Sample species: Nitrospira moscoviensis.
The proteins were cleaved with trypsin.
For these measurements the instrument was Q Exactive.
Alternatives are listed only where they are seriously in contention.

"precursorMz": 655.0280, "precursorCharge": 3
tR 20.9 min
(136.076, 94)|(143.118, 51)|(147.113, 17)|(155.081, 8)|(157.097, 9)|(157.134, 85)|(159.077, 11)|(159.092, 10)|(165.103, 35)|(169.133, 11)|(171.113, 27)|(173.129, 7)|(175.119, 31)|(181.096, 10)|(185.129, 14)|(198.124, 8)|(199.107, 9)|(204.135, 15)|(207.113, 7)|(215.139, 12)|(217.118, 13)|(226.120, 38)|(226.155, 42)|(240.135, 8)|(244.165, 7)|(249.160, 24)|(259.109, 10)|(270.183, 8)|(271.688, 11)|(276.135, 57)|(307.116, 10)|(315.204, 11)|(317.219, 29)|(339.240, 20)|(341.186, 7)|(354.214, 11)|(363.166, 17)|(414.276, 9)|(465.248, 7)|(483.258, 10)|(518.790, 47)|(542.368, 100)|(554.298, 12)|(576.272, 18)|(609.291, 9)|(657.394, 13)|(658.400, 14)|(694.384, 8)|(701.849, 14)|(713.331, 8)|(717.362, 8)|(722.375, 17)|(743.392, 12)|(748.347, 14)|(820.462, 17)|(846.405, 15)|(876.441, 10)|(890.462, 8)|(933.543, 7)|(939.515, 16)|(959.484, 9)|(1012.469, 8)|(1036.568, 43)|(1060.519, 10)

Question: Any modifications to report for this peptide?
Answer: Nope.

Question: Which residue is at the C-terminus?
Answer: K (lysine).

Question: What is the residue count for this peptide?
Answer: Peptide length = 17 residues.

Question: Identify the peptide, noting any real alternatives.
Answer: AIPQKEAYELYDPKIGK
Confidence: 99%

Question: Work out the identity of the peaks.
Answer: y5 at 542.368; imm. Y at 136.076; a2 at 157.134; y3 at 317.219; PKI internal at 339.240; y7 at 820.462; y1 at 147.113; y2 at 204.135; b2 at 185.129; y6 at 657.394; PQKEA internal at 554.298; y5^2 at 271.688; PQK internal at 354.214; PQKE internal at 483.258; PQKEAY internal at 717.362; y8 at 933.543

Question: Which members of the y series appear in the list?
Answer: y1, y2, y3, y5, y6, y7 and y8.

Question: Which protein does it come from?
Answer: Alginate export domain-containing protein (NITMOv2_4425, A0A0K2GIM6), residues 54 to 70.

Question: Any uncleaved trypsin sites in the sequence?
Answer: Missed cleavage count: 2; located after K5 and K14.